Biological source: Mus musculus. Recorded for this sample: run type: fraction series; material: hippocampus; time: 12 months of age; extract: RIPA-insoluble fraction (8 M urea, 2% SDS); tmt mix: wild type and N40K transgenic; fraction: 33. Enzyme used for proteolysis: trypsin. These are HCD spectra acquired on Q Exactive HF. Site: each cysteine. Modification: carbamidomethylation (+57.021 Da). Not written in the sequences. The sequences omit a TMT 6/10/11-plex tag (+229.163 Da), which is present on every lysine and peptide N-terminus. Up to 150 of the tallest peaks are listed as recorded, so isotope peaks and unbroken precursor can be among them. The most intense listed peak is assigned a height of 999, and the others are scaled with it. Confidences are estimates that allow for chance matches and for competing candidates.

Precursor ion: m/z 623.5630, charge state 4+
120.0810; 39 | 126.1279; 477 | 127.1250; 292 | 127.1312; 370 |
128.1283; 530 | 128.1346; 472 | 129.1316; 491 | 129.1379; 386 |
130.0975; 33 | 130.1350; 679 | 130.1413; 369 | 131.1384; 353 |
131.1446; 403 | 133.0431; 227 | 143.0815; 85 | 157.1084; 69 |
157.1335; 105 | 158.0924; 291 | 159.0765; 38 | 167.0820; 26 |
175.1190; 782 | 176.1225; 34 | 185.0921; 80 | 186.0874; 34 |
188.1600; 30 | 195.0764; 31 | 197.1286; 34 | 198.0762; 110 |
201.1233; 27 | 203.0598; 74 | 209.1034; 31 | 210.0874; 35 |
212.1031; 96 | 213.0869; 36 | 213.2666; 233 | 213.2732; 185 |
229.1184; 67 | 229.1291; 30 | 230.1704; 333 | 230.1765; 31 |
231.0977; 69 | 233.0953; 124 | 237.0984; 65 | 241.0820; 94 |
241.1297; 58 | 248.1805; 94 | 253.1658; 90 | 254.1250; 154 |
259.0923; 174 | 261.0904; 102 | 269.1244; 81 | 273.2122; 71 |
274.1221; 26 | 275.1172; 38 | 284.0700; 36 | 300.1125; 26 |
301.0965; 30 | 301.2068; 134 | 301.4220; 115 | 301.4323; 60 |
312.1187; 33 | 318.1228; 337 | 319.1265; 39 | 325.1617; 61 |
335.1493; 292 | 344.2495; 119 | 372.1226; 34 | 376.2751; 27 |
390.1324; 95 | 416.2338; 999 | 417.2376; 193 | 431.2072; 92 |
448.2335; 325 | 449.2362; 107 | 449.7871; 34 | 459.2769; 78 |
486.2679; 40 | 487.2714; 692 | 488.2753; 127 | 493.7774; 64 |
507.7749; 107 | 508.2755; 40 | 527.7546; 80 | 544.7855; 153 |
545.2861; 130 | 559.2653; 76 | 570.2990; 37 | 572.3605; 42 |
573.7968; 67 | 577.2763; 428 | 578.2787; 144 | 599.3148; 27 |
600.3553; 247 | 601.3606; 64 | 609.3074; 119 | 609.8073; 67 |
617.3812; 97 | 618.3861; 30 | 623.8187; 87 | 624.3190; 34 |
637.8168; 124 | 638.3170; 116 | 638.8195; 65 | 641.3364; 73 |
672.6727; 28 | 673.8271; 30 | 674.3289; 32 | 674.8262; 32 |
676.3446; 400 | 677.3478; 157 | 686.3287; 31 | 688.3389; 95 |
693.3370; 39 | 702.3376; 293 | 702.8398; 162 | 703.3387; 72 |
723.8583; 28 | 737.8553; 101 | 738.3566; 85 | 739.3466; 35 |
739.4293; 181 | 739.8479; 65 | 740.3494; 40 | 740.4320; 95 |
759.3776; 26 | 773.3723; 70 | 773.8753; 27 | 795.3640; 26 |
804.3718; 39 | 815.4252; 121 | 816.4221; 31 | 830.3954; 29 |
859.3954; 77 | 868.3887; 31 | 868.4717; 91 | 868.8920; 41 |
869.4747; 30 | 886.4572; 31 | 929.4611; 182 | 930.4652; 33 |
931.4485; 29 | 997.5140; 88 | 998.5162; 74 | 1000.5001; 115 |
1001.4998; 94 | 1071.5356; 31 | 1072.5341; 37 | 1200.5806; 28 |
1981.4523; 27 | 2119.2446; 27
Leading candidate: ADALREEMEEAANRVEICR [very strong]
Modifications: only the fixed ones
Molecular formula: C98[13C]4H172N31[15N]O36S2
Theoretical neutral mass: 2490.2158 Da
Share of listed intensity explained: 81%
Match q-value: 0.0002
Protein: Rho GTPase-activating protein 44 (Arhgap44, Q5SSM3)
Protein positions: 176-194
Organism: Mus musculus
Observed mass: 2490.223 Da
Residues whose order the peaks leave open: none
Peak assignments: 416.2338 (b2); 175.1190 (y1); 487.2714 (b3); 130.1350 (tag reporter); 128.1283 (tag reporter); 129.1316 (tag reporter); 126.1279 (tag reporter); 128.1346 (tag reporter); 577.2763 (y4); 131.1446 (tag reporter); 676.3446 (y5); 129.1379 (tag reporter); 127.1312 (tag reporter); 130.1413 (tag reporter); 131.1384 (tag reporter); 318.1228 (y2-NH3); 230.1704 (intact tag); 448.2335 (y3); 702.3376 (b10++); 127.1250 (tag reporter); 335.1493 (y2); 158.0924 (y1-NH3); 600.3553 (b4); 133.0431 (imm C(cam)); 417.2376 (b2 13C); 929.4611 (y7-NH3); 739.4293 (b5-NH3); 259.0923 (int EE); 702.8398 (b10++ 13C); 677.3478 (y5 13C); 544.7855 (y9++); 578.2787 (y4 13C); 301.2068 (b1); 545.2861 (y9++ 13C); 488.2753 (b3 13C); 637.8168 (b9++); 233.0953 (int EM-CO); 815.4252 (y6-NH3); 609.3074 (y10++); 638.3170 (b9++ 13C); 1000.5001 (y8-NH3); 507.7749 (b7++); 449.2362 (y3 13C); 261.0904 (int EM); 737.8553 (b11++); 740.4320 (b5-NH3 13C); 390.1324 (int EEM); 241.0820 (int EE-H2O); 1001.4998 (y8-NH3 13C); 431.2072 (y3-NH3); 868.4717 (b6-NH3); 997.5140 (b7-NH3); 738.3566 (b11++ 13C); 143.0815 (int AA); 459.2769 (a3); 559.2653 (y4-H2O); 998.5162 (b7-NH3 13C); 703.3387 (b10++ 13C2); 273.2122 (a1); 773.3723 (b12++); 157.1084 (y1-H2O); 231.0977 (int EE-CO); 229.1184 (int VE); 609.8073 (y10++ 13C); 638.8195 (b9++ 13C2); 601.3606 (b4 13C); 572.3605 (a4); 868.8920 (y14++ 13C); 508.2755 (b7++ 13C); 319.1265 (y2-NH3 13C); 693.3370 (b10-H2O++); 1072.5341 (y9-NH3 13C); 739.3466 (y12++); 372.1226 (int EEM-H2O); 176.1225 (y1 13C); 186.0874 (int AN); 930.4652 (y7-NH3 13C); 674.3289 (y11++ 13C); 674.8262 (y11++ 13C2); 868.3887 (y14++); 816.4221 (y6-NH3 13C); 1071.5356 (y9-NH3); 869.4747 (b6-NH3 13C); 673.8271 (y11++); 830.3954 (b13++); 1200.5806 (y10-NH3); 201.1233 (int VE-CO); 773.8753 (b12++ 13C); 274.1221 (int IC)